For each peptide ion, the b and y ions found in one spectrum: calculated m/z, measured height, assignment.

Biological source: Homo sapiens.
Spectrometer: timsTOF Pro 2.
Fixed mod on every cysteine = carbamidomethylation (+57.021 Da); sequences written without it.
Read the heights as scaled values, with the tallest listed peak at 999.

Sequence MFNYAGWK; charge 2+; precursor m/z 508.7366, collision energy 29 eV
461.251|999(y(4))  885.425|865(y(7))  738.357|660(y(6))  390.214|616(y(3))  393.159|518(b(3))
279.116|366(b(2))  333.192|348(y(2))  624.314|196(y(5))

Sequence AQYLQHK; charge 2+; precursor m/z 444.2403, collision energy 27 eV
688.378|999(y(5))  525.314|388(y(4))  284.172|363(y(2))  412.230|338(y(3))  363.166|214(b(3))

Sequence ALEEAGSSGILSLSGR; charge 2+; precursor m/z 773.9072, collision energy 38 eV
514.251|999(b(5))  632.373|704(y(6))  889.510|693(y(9))  443.214|659(b(4))  314.171|624(b(3))
432.257|568(y(4))  915.442|534(b(10))  745.457|511(y(7))  658.304|500(b(7))  319.172|477(y(3))
976.542|465(y(10))  802.478|443(y(8))  1033.564|420(y(11))  571.272|409(b(6))  232.140|352(y(2))
745.336|352(b(8))  519.289|307(y(5))  1028.526|238(b(11))  1104.601|170(y(12))

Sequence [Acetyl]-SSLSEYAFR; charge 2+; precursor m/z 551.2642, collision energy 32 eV
772.362|999(y(6))  556.288|596(y(4))  685.330|470(y(5))  393.224|336(y(3))  885.446|202(y(7))
322.187|175(y(2))  417.198|166(b(4))  330.166|130(b(3))  972.479|121(y(8))

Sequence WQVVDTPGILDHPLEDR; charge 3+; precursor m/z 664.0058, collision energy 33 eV
631.330|999(y(11)^2)  629.325|587(y(5))  315.145|532(b(2))  739.368|511(y(13)^2)  766.384|385(y(6))
681.854|380(y(12)^2)  788.902|370(y(14)^2)  881.411|330(y(7))  315.166|265(y(5)^2)  414.214|246(b(3))
838.436|241(y(15)^2)  994.495|181(y(8))  290.146|163(y(2))  628.309|157(b(5))  497.751|142(y(8)^2)
532.273|131(y(4))  441.209|123(y(7)^2)  1261.654|118(y(11))  419.188|115(y(3))  513.282|110(b(4))
996.515|107(b(9))  883.431|94(b(8))  902.465|87(y(16)^2)  1477.728|73(y(13))  1107.579|68(y(9))
729.357|66(b(6))  554.293|31(y(9)^2)  582.804|29(y(10)^2)  1164.601|26(y(10))  1362.701|26(y(12))

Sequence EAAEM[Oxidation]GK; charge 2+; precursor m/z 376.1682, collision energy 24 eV
551.249|999(y(5))  351.170|384(y(3))  480.212|288(y(4))  204.134|243(y(2))  622.286|230(y(6))

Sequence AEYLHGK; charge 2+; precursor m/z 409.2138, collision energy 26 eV
341.193|999(y(3))  617.341|635(y(5))  454.277|394(y(4))  746.383|368(y(6))  364.150|178(b(3))
201.087|175(b(2))  204.134|141(y(2))  614.293|82(b(5))

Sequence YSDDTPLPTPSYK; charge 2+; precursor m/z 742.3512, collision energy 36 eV
692.361|999(y(6))  494.261|883(y(4))  902.498|821(y(8))  481.157|558(b(4))  582.204|511(b(5))
310.176|395(y(2))  1003.546|364(y(9))  251.103|325(b(2))  805.445|318(y(7))  595.309|310(y(5))
889.394|240(b(8))  366.130|232(b(3))  679.257|217(b(6))  990.441|170(b(9))  792.341|77(b(7))
1118.573|77(y(10))  1233.600|77(y(11))

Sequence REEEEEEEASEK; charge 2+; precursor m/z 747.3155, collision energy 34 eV
1079.438|999(y(9))  931.364|833(b(7))  434.225|766(y(4))  544.236|400(b(4))  1060.406|366(b(8))
673.279|333(b(5))  802.321|333(b(6))

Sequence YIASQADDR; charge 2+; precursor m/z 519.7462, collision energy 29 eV
762.338|999(y(7))  290.146|405(y(2))  277.155|351(b(2))  604.269|351(y(5))  691.301|292(y(6))
476.210|281(y(4))  348.192|194(b(3))  405.173|151(y(3))  435.224|140(b(4))  875.422|54(y(8))